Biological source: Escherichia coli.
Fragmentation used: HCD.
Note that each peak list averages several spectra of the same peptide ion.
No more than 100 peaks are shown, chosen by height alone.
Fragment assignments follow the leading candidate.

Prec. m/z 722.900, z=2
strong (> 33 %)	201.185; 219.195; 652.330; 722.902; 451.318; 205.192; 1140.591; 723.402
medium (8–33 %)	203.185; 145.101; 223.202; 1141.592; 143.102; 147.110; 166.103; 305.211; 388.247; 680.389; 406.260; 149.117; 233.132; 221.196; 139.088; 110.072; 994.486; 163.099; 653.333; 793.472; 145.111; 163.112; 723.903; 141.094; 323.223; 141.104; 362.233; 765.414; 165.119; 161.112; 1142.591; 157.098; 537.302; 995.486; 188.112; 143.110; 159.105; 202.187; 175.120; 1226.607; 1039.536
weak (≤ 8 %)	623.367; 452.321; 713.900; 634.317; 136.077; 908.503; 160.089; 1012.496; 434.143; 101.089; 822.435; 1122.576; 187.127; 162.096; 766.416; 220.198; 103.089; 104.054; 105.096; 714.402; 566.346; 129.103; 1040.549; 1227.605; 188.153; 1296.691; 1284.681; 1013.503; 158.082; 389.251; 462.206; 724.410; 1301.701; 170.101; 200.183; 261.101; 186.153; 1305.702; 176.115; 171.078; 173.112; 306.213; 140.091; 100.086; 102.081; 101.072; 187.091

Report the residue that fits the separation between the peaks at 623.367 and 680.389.
A difference of 57.022 is observed; it matches glycine (G), residue mass 57.021.

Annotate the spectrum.
104.05: M immonium | 305.21: tag ion | 306.21: tag ion+i | 406.26: b1 | 451.32: y1 | 452.32: y1+i | 537.30: b2 | 566.35: y2 | 623.37: y3 | 634.32: b3-H2O | 652.33: b3 | 653.33: b3+i | 680.39: y4 | 713.90: p-H2O^2 | 714.40: p-H2O^2+i | 722.90: p^2 | 723.40: p^2+i | 723.90: p^2+2i | 724.41: p^2+3i | 765.41: b4 | 766.42: b4+i | 793.47: y5 | 822.44: b5 | 908.50: y6 | 994.49: b7 | 995.49: b7+i | 1039.54: y7 | 1040.55: y7+i

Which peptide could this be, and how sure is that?
- (+304.21)-TMDIGGDK(+304.21) - 0.99

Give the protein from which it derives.
Phosphoenolpyruvate-protein phosphotransferase (ptsI, P08839), residues 333 to 340; the same sequence is also encoded elsewhere (other genes: 2).